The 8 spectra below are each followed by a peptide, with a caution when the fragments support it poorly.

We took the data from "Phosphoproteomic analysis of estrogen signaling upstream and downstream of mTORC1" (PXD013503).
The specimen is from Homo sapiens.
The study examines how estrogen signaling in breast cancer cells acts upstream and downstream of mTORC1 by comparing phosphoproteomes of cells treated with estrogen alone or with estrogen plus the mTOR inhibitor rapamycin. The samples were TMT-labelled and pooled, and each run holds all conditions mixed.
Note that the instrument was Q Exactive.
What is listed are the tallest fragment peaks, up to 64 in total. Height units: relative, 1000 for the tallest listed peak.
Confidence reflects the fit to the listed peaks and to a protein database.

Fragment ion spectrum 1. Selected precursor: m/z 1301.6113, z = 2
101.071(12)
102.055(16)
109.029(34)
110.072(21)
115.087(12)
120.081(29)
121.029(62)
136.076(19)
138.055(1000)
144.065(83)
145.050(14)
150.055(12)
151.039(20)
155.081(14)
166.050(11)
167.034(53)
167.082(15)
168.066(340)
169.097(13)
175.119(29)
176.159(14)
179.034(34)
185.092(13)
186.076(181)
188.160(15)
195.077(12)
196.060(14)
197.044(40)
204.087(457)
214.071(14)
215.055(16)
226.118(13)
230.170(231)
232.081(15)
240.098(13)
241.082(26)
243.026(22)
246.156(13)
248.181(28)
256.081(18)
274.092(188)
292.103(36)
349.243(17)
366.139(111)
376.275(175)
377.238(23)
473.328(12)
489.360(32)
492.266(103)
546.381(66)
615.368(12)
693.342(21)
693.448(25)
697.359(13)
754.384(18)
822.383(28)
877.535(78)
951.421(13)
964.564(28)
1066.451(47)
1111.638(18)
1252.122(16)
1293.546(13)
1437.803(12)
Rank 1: no reliable match

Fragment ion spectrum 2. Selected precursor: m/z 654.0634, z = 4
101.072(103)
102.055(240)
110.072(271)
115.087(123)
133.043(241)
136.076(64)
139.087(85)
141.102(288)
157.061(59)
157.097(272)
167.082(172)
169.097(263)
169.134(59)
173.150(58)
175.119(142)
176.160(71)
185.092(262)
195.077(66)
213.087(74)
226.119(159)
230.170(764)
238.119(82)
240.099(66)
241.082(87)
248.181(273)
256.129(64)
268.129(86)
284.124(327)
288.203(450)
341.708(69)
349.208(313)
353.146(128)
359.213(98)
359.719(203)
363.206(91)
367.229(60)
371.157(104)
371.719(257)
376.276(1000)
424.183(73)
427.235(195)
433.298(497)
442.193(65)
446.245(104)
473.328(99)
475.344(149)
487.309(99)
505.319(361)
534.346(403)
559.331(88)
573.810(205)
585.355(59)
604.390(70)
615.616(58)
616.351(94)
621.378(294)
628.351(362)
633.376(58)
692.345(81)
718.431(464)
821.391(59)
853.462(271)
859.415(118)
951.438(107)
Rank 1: unidentified

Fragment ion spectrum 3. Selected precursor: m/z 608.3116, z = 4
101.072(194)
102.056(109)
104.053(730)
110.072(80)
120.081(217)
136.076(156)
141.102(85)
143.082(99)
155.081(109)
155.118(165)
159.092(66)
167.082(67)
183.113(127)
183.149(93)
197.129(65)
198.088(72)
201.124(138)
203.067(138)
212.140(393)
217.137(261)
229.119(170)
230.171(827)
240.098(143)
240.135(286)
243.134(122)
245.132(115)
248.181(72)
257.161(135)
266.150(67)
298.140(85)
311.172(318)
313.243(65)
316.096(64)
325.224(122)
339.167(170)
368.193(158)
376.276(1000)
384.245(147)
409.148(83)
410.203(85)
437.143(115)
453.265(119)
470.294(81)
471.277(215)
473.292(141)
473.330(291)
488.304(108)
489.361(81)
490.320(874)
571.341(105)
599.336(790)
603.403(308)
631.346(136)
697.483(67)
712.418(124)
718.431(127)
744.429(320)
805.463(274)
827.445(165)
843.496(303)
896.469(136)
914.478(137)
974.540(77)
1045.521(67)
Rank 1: unassigned

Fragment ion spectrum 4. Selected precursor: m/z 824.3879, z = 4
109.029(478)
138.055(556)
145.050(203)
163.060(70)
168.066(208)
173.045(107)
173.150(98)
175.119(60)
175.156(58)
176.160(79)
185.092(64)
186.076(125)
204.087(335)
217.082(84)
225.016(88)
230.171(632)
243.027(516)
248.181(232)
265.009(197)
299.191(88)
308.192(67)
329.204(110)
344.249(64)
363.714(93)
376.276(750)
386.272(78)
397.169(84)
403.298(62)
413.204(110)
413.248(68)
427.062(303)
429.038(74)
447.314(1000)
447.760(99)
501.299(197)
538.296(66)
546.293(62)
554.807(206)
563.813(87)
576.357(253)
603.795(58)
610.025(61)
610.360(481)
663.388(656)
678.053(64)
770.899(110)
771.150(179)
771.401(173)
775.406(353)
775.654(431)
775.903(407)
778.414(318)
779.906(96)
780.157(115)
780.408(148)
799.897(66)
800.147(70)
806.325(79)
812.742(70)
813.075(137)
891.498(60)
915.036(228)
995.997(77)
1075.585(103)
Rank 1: (tmt)-RDRS(ph)VS(ph)VDSGEQREAGTPSLDSEAK(tmt) (medium); else (tmt)-RDRS(ph)VSVDSGEQREAGT(ph)PSLDSEAK(tmt) (very low); else (tmt)-RDRS(ph)VSVDS(ph)GEQREAGTPSLDSEAK(tmt) (very low)
These differ only in where the modification sits.
Protein: B-cell CLL/lymphoma 9-like protein (BCL9L, Q86UU0)
Labelled peaks, assuming the first: 376.276 [y1], 447.314 [y2], 576.357 [y3], 663.388 [y4], 778.414 [y5], 891.498 [y6], 1075.585 [y8], 538.296 [y8^2+], 995.997 [y17^2+], 386.272 [b1], 501.299 [b2], 329.204 [b3^2+], 363.714 [b4-H3PO4^2+], 413.248 [b5-H3PO4^2+], 603.795 [b8-H3PO4^2+], 799.897 [precursor-H3PO4^4+], 413.204 [int PSLD], 230.171 [intact tag], 800.147 [precursor-H3PO4^4+ iso1]

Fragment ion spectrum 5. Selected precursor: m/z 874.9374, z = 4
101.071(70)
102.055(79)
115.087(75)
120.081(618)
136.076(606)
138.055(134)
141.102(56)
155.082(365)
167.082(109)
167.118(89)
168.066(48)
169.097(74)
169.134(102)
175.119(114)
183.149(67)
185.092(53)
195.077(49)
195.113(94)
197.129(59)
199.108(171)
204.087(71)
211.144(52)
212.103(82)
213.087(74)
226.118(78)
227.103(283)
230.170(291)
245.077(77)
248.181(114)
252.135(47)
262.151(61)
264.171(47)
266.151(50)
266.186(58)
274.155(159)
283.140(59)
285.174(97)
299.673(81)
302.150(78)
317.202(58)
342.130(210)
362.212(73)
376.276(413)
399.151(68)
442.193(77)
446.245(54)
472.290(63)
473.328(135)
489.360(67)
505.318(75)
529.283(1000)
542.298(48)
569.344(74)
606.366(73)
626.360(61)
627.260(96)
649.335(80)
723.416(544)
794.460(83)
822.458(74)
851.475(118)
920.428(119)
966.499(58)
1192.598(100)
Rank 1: no reliable match

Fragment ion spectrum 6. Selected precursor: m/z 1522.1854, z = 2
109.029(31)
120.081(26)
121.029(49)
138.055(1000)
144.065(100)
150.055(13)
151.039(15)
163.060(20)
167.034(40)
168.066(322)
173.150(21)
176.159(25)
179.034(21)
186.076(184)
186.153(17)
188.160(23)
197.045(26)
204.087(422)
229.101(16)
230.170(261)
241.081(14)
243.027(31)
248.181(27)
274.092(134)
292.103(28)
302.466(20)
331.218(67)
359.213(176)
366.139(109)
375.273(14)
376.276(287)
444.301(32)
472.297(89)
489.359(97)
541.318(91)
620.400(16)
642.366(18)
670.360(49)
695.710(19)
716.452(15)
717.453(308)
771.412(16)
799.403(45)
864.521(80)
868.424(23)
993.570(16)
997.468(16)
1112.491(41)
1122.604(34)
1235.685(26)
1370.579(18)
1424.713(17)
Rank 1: (tmt)-ELS(ph)EES(ph)EDEELQLEEFPMLK(tmt) via the M+1 peak (high)
Bonds covered: 10 of 19 | Protein: DnaJ homolog subfamily C member 2 (DNAJC2, Q99543)
Labelled peaks: 376.276 [y1], 489.359 [y2], 620.400 [y3], 717.453 [y4], 864.521 [y5], 993.570 [y6], 1122.604 [y7], 1235.685 [y8], 359.213 [b1], 472.297 [b2], 541.318 [b3-H3PO4], 670.360 [b4-H3PO4], 799.403 [b5-H3PO4], 331.218 [a1], 444.301 [a2], 120.081 [immonium F], 230.170 [intact tag]

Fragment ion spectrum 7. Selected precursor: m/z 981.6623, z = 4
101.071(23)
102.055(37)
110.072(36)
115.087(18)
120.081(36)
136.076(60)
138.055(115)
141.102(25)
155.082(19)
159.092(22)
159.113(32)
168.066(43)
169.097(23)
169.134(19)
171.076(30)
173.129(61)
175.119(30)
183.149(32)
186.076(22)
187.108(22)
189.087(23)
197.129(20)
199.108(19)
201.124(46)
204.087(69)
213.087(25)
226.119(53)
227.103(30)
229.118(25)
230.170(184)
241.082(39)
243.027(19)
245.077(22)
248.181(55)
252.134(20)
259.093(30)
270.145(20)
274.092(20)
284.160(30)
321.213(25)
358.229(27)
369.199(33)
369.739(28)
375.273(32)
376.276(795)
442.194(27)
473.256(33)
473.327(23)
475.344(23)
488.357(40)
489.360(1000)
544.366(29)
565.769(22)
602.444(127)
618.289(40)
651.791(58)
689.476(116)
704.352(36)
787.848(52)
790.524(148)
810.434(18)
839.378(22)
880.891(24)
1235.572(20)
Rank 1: not identified

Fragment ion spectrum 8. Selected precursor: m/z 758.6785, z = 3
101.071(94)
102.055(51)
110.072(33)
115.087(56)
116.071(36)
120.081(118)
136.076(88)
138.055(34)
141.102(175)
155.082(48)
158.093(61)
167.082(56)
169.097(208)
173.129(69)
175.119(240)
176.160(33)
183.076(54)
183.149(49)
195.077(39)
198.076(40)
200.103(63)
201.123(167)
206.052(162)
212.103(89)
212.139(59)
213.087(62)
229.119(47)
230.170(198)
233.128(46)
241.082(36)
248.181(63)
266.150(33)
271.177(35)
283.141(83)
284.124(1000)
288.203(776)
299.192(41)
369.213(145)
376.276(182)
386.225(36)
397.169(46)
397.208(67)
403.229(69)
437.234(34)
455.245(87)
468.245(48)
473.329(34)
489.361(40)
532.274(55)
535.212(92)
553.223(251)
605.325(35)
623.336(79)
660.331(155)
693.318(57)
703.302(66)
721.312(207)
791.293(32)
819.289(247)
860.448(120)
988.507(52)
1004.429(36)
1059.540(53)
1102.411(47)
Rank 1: (tmt)-S(ph)SS(ph)PAPADIAQTVQEDLR (fairly high); else (tmt)-SS(ph)S(ph)PAPADIAQTVQEDLR (very low)
These differ only in where the modification sits.
Precursor mass error: -1.9 ppm | Bonds covered: 11 of 17 | Protein: Ras GTPase-activating protein-binding protein 1 (G3BP1, Q13283)
Labelled peaks, assuming the first: 175.119 [y1], 288.203 [y2], 403.229 [y3], 532.274 [y4], 660.331 [y5], 860.448 [y7], 988.507 [y8], 1059.540 [y9], 397.169 [b1], 819.289 [b5], 1102.411 [b8], 158.093 [y1-NH3], 271.177 [y2-NH3], 386.225 [b2-H3PO4], 553.223 [b3-H3PO4], 721.312 [b5-H3PO4], 1004.429 [b8-H3PO4], 791.293 [a5], 266.150 [int PAP], 284.124 [int PAD], 397.208 [int PADI], 468.245 [int PADIA], 101.071 [immonium Q], 102.055 [immonium E], 230.170 [intact tag]